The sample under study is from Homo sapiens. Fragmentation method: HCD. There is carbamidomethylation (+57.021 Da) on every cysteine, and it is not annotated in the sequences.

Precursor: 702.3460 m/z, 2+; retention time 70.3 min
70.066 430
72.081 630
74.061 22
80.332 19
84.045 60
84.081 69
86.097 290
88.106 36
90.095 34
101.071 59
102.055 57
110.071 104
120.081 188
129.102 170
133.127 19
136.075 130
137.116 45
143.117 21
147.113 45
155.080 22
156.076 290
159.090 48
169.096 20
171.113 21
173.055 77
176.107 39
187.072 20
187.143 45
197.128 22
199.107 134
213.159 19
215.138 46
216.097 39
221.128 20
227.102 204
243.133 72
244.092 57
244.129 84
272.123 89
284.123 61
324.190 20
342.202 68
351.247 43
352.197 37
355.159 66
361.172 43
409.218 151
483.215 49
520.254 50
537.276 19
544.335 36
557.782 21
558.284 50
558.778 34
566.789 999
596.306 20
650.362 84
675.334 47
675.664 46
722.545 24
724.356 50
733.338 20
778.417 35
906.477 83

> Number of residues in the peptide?
It has 14 residues.

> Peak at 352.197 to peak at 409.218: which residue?
The separation is 57.021, consistent with glycine (G) at residue mass 57.021.

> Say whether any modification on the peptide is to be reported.
No.

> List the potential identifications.
#1 DGVPEGAQLQGPVH [0.90]

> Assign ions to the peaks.
566.789 = y11^2, 72.081 = imm. V, 70.066 = imm. P, 86.097 = imm. L/I, 156.076 = y1, 227.102 = int PE, 409.218 = y4, 199.107 = int PE-CO, 110.071 = imm. H, 272.123 = b3, 244.129 = a3, 650.362 = y6, 906.477 = y9, 173.055 = b2, 355.159 = int PEGA, 284.123 = int PEG, 84.045 = imm. E-H2O, 101.071 = imm. Q, 102.055 = imm. E, 520.254 = y5-NH3, 352.197 = y3, 778.417 = y7, 197.128 = int VP, 155.080 = int GP, 557.782 = y11-H2O^2, 596.306 = int PEGAQL, 187.072 = int EG, 537.276 = y5

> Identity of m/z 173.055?
m/z 173.055 is due to b2, that is, the first 2 residues (DG), charge 1+.

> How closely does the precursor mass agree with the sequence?
The calculated m/z is 702.3493, so the error is -4.7 ppm.